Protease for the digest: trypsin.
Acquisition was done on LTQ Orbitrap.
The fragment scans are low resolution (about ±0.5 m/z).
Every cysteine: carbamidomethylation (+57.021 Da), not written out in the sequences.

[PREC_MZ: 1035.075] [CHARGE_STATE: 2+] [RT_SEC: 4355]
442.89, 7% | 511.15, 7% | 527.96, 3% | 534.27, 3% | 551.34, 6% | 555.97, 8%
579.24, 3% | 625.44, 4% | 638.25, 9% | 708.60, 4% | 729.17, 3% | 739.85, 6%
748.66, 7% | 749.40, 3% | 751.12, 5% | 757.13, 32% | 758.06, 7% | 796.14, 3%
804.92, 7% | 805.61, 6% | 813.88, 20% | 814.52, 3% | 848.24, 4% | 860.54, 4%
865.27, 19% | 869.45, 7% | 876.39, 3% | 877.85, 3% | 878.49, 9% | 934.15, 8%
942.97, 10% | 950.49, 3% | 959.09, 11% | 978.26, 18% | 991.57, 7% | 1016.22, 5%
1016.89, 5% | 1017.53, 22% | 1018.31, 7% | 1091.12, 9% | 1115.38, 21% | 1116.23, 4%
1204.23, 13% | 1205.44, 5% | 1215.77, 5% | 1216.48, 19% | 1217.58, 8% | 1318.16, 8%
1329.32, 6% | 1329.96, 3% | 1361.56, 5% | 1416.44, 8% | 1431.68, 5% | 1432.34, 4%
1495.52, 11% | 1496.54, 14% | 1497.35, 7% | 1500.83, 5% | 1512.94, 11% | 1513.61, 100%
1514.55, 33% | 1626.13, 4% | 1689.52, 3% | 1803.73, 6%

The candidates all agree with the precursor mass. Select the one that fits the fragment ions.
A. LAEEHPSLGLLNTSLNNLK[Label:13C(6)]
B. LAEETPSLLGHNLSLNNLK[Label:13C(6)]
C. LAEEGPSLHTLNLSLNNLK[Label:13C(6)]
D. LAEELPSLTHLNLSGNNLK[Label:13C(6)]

The answer is D. Count the b and y ions that match: 11 for A, 9 for B, 9 for C and 23 for D.

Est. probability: 99%
Assignments: 442.89 -> b4, 527.96 -> a5, 555.97 -> b5, 638.25 -> y6, 708.60 -> y13(2+), 751.12 -> y7, 757.13 -> y14(2+), 813.88 -> y15(2+), 848.24 -> y8-NH3, 865.27 -> y8, 878.49 -> y16(2+), 942.97 -> y17(2+), 959.09 -> b18(2+), 978.26 -> y9, 1091.12 -> b10, 1115.38 -> y10, 1116.23 -> y10 iso1, 1204.23 -> b11, 1216.48 -> y11, 1217.58 -> y11 iso1, 1416.44 -> y13, 1431.68 -> b13, 1495.52 -> y14-H2O, 1496.54 -> y14-NH3, 1497.35 -> y14-NH3 iso1, 1513.61 -> y14, 1514.55 -> y14 iso1, 1689.52 -> b16, 1803.73 -> b17